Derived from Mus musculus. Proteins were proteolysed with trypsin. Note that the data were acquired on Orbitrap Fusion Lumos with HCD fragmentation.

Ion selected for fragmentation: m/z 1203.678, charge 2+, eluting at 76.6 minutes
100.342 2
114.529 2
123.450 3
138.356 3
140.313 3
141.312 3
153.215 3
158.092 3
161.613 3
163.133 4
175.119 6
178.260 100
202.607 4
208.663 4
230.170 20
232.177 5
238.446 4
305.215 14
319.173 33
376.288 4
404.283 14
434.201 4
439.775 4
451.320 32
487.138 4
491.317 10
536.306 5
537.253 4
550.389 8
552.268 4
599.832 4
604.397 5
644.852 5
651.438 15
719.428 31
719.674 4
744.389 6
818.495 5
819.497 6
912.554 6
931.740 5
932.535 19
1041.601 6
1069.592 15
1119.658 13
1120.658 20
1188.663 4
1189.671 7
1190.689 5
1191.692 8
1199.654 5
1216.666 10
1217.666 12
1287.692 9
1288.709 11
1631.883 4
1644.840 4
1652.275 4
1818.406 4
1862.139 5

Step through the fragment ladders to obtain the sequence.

For the precursor at m/z 1203.678 in charge state 2+, the neutral mass is 2405.341 Da.

y series, C-terminal end first, starting from the mass of water plus a proton (19.018):
y1 451.320: +432.302 = K(+304.21)
y2 550.389: +99.069 = V
y3 651.438: +101.049 = T
y 1119.658: +468.220 = an unread stretch
y 1190.689: +71.031 = A
MH+ exceeds the last y ion by 1215.66, corresponding to an unread stretch

b fragments, read from the N-terminus, starting with one proton (1.007):
b1 404.283: +403.276 = V with the terminal +304.21
b2 491.317: +87.034 = S
b3 604.397: +113.080 = L/I
b4 719.428: +115.031 = D
b5 818.495: +99.067 = V
b6 932.535: +114.040 = N
b7 1069.592: +137.057 = H
b8 1216.666: +147.074 = F
b9 1287.692: +71.026 = A

Sequence with mass gaps: [+304.2071]-VSLDVNHFA[gap 468.220]TVK[+304.2071]. L = Leu or Ile.

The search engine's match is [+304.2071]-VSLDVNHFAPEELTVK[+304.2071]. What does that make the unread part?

468.220: PEEL, 468.222 by calculation
Its calculated mass is 2405.345 Da, and the precursor gives 2405.341.

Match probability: 0.99
Fragment ions:
  305.215 tag ion
  376.288 a1
  404.283 b1
  451.320 y1
  491.317 b2
  550.389 y2
  599.832 b8-H2O^2
  604.397 b3
  651.438 y3
  719.428 b4
  818.495 b5
  932.535 b6
  1041.601 a7
  1069.592 b7
  1119.658 y7
  1188.663 a8
  1190.689 y8
  1199.654 b8-NH3
  1216.666 b8
  1217.666 b8+i
  1287.692 b9